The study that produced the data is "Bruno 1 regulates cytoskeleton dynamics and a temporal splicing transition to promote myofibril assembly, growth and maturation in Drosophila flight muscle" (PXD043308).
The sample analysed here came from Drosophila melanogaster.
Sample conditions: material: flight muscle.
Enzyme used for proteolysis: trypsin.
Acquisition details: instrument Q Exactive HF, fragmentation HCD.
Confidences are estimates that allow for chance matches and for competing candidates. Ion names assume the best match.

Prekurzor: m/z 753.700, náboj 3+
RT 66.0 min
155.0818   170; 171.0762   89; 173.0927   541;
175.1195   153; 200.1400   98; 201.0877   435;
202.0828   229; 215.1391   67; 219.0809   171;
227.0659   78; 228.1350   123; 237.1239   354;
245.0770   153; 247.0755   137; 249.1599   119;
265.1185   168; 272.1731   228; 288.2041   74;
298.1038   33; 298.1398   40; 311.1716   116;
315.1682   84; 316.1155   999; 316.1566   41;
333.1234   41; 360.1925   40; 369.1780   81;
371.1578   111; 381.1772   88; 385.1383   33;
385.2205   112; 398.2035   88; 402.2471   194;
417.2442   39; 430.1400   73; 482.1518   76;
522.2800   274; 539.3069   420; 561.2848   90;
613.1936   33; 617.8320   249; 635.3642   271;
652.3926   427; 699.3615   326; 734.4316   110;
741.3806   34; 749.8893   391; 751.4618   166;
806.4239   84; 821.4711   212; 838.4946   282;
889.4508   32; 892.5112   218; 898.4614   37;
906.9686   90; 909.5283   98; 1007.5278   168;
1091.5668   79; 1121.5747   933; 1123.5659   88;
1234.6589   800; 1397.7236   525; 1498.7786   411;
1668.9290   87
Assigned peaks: none
Candidates, best first: not identified
Observed mass: 2258.078 Da